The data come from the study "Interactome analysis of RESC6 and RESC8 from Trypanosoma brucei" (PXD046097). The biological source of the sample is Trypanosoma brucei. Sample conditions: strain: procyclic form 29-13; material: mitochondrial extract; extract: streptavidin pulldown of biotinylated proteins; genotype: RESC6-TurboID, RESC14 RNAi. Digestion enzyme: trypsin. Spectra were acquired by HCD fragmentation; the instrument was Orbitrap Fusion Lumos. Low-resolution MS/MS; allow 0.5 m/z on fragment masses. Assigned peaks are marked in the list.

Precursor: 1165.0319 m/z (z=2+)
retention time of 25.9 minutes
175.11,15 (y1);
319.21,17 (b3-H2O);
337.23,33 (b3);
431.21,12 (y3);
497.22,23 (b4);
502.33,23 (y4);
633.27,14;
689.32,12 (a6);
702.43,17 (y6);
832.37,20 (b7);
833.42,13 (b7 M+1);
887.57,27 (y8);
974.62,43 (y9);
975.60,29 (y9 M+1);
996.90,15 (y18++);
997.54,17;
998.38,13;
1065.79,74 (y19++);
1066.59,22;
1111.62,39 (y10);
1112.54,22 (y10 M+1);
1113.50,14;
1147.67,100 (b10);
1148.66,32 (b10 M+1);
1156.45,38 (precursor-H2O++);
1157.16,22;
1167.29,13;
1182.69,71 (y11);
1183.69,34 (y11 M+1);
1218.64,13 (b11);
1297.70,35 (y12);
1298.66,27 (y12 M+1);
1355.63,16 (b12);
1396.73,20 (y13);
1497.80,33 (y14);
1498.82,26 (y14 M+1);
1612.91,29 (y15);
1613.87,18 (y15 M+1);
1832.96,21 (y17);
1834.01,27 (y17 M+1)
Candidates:
  AQHC[+57.0215]GYDTVDAHSGQSIAQQR	0.99
Formula: C94H145N33O35S | Mass error: +8.2 ppm | Bond coverage: 15 of 20 | Source protein: Uncharacterized protein (Tb03.27C5.230, Q57ZM6) | Precursor neutral mass: 2328.049 Da